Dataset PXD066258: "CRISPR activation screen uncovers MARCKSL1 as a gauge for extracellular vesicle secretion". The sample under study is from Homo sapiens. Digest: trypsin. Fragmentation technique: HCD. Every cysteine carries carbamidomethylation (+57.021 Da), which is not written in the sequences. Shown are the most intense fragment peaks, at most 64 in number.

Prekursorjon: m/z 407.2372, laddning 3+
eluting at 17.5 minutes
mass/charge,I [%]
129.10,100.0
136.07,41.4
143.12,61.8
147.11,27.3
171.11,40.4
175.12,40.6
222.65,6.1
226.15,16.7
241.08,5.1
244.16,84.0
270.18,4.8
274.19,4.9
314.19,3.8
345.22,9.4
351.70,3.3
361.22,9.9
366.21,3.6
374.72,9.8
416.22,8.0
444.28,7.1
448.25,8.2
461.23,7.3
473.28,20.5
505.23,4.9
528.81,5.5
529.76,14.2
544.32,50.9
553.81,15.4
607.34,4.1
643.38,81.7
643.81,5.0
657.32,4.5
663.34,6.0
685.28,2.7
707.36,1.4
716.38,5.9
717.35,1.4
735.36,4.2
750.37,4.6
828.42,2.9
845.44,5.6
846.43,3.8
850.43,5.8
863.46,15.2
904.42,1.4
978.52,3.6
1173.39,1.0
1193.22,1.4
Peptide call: IKKNEYSIPK
Estimated probability: 99%
Mods: none
Matched intensity: 42%
Backbone bonds with an ion: 8 of 9
Neutral mass: 1218.690 Da
Order not fixed by the main ion series: N4-E5
Marked peaks:
m/z 129.10: y1-H2O
m/z 136.07: immonium Y
m/z 147.11: y1
m/z 226.15: y2-H2O
m/z 244.16: y2
m/z 444.28: y4
m/z 553.81: y9++
m/z 607.34: y5
m/z 845.44: b7-H2O
m/z 846.43: b7-NH3
m/z 850.43: y7
m/z 863.46: b7
m/z 978.52: y8